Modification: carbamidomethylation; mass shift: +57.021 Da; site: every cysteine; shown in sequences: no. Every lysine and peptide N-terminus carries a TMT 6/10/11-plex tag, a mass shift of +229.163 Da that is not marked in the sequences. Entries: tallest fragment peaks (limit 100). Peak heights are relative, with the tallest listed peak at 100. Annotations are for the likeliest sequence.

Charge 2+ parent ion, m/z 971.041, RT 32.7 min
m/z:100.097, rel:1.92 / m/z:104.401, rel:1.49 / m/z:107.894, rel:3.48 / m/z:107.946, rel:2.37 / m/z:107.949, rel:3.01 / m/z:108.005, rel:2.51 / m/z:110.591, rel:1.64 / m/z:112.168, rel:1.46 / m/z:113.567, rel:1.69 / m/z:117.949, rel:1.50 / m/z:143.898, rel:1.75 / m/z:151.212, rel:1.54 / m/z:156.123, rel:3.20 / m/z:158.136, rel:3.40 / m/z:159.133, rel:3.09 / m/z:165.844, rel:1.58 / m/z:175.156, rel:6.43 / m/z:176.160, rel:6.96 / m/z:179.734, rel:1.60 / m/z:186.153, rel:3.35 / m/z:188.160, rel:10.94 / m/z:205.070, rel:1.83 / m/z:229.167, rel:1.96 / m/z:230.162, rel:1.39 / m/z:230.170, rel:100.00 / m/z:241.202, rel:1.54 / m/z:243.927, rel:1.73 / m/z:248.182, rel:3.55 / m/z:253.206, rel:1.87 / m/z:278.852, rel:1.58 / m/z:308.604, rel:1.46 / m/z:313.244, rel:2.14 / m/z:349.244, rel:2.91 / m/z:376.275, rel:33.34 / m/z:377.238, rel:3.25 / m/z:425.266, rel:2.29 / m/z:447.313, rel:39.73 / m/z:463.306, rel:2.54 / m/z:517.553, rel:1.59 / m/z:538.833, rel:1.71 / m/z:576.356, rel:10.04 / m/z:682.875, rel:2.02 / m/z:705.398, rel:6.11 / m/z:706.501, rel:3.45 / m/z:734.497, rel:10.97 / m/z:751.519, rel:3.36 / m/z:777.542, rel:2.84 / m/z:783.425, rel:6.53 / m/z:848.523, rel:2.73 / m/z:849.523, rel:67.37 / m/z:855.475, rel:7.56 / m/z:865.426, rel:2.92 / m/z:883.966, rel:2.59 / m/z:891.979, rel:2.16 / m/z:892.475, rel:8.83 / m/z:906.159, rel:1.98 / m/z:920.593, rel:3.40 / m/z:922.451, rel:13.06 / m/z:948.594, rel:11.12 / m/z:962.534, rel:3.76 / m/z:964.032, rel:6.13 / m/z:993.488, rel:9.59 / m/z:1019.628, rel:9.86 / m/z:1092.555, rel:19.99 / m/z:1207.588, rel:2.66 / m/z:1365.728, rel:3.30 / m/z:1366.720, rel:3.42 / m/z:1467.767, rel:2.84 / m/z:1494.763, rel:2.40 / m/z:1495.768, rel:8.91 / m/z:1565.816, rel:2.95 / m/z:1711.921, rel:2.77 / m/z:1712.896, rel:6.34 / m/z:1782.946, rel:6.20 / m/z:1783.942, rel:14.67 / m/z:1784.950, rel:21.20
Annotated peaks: y1 = 376.275, y2 = 447.313, y3 = 576.356, y4 = 705.398, y5 = 865.426, y6 = 922.451, y7 = 993.488, y8 = 1092.555, y9 = 1207.588, b1 = 377.238, b2 = 734.497, b3 = 849.523, b4 = 948.594, b5 = 1019.628, b6^2+ = 538.833, b8 = 1365.728, b9 = 1494.763, b10 = 1565.816, a1 = 349.244, a2 = 706.501, a4 = 920.593, precursor-NH3^2+ = 962.534, cleaved tag = 230.170, b8 13C = 1366.720
Putative IDs:
1) FKDVAGCEEAK, high, 99%
PTMs: only the fixed ones
Share of listed intensity explained: 65%
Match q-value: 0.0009
Organism: Mus musculus
Observed mass: 1940.067 Da
Residues the ladder does not order: none

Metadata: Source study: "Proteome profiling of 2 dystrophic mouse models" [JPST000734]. This sample is of Mus musculus origin. Sample conditions: strain: C57BL/6 background; material: tibialis anterior muscle; health: mixed: healthy and Duchenne muscular dystrophy models; multiplexed genotypes: wild type, mdx, mdx52 (3 mice each); fraction: IEF fraction 66. Protease used: trypsin. Instrument used: Q Exactive. Fragmentation used: HCD.